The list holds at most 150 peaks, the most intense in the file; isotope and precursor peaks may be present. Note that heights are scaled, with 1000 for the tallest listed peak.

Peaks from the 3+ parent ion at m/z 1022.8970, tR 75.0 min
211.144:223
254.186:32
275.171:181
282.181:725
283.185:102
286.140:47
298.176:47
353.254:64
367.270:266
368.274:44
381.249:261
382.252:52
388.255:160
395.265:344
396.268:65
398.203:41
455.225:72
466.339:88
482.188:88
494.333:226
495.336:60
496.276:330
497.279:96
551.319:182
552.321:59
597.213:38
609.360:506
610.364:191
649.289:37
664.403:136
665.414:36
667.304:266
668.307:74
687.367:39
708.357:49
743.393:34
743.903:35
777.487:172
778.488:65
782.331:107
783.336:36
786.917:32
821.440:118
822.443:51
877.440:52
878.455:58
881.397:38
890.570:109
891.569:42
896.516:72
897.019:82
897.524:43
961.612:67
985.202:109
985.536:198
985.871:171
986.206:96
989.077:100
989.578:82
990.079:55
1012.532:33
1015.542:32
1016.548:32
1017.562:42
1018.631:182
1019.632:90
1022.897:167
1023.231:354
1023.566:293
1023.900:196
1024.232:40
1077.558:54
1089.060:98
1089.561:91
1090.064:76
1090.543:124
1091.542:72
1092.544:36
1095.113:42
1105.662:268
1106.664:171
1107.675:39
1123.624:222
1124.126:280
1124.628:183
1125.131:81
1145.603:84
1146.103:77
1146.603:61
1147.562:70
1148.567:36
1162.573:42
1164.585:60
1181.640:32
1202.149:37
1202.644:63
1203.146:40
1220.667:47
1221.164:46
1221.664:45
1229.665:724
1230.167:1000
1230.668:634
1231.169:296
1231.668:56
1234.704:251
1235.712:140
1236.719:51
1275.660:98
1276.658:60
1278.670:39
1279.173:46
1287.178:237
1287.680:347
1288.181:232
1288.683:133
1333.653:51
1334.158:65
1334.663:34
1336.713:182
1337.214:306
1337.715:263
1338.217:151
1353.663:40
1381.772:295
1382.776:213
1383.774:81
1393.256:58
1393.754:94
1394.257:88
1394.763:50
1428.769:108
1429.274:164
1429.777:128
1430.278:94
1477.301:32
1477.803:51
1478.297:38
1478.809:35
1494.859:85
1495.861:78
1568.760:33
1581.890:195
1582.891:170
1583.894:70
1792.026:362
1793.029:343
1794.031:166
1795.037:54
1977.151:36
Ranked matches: {"IPAIVDPDGPDGKPISLFESGAILLYLAGK": "very high, 99%"}
Calculated monoisotopic mass: 3065.6689 Da | Error: +0.1 ppm | Backbone bonds with an ion: 24 of 29 | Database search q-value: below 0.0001 | Protein: Glutathione S-transferase (H16_A1090, Q0KCP0) | Location: 52-81 | Taxon: Cupriavidus necator | Order not fixed by the main ion series: P7-D8, P10-D11, P14-I15, A28-K30
Peaks accounted for: 275.171 is y3, 388.255 is y4, 551.319 is y5, 664.403 is y6, 777.487 is y7, 890.570 is y8, 961.612 is y9, 1018.631 is y10, 1105.662 is y11, 1234.704 is y12, 1381.772 is y13, 1494.859 is y14, 1581.890 is y15, 1792.026 is y17, 896.516 is y17++, 1977.151 is y19, 989.077 is y19++, 1095.113 is y21++, 1123.624 is y22++, 1229.665 is y24++, 1287.178 is y25++, 1336.713 is y26++, 1393.256 is y27++, 1428.769 is y28++, 1477.301 is y29++, 985.202 is y29+++, 211.144 is b2, 282.181 is b3, 395.265 is b4, 494.333 is b5, 609.360 is b6, 821.440 is b8, 878.455 is b9, 1090.543 is b11, 1147.562 is b12, 1275.660 is b13, 786.917 is b16++, 1089.060 is b22++, 1145.603 is b23++, 1202.149 is b24++, 1220.667 is y24-H2O++, 254.186 is a3, 367.270 is a4, 466.339 is a5, 1022.897 is p+++, 298.176 is internal PIS, 381.249 is internal PAIV, 398.203 is internal PDGK, 482.188 is internal PDGPD, 496.276 is internal PAIVD, 687.367 is internal PISLFE, 283.185 is b3 iso1, 368.274 is a4 iso1, 382.252 is internal PAIV iso1, 396.268 is b4 iso1, 495.336 is b5 iso1, 497.279 is internal PAIVD iso1, 552.321 is y5 iso1, 610.364 is b6 iso1, 778.488 is y7 iso1, 822.443 is b8 iso1, 891.569 is y8 iso1, 897.019 is y17++ iso1, 897.524 is y17++ iso2, 985.536 is y29+++ iso1, 985.871 is y29+++ iso2, 986.206 is y29+++ iso3, 989.578 is y19++ iso1, 990.079 is y19++ iso2, 1019.632 is y10 iso1, 1023.231 is p+++ iso1, 1023.566 is p+++ iso2, 1023.900 is p+++ iso3, 1089.561 is b22++ iso1, 1090.064 is b22++ iso2, 1091.542 is b11 iso1, 1092.544 is b11 iso2, 1106.664 is y11 iso1, 1107.675 is y11 iso2, 1124.126 is y22++ iso1, 1124.628 is y22++ iso2, 1125.131 is y22++ iso3, 1146.103 is b23++ iso1, 1146.603 is b23++ iso2, 1148.567 is b12 iso1, 1202.644 is b24++ iso1, 1203.146 is b24++ iso2, 1221.164 is y24-H2O++ iso1, 1221.664 is y24-H2O++ iso2, 1230.167 is y24++ iso1, 1230.668 is y24++ iso2, 1231.169 is y24++ iso3, 1235.712 is y12 iso1, 1236.719 is y12 iso2, 1276.658 is b13 iso1, 1287.680 is y25++ iso1, 1288.181 is y25++ iso2, 1288.683 is y25++ iso3, 1337.214 is y26++ iso1, 1337.715 is y26++ iso2, 1338.217 is y26++ iso3, 1382.776 is y13 iso1, 1383.774 is y13 iso2, 1393.754 is y27++ iso1, 1394.257 is y27++ iso2, 1394.763 is y27++ iso3, 1429.274 is y28++ iso1, 1429.777 is y28++ iso2, 1430.278 is y28++ iso3, 1477.803 is y29++ iso1, 1478.297 is y29++ iso2, 1478.809 is y29++ iso3, 1495.861 is y14 iso1, 1582.891 is y15 iso1, 1583.894 is y15 iso2, 1793.029 is y17 iso1, 1794.031 is y17 iso2, 1795.037 is y17 iso3

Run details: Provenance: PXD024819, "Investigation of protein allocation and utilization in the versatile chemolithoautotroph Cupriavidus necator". Species: Cupriavidus necator H16. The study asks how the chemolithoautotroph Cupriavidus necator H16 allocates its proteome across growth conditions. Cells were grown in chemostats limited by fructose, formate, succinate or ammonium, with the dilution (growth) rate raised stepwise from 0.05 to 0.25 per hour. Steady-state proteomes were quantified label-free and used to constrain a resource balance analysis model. Digested with trypsin. MS instrument: Q Exactive HF | fragmentation: HCD.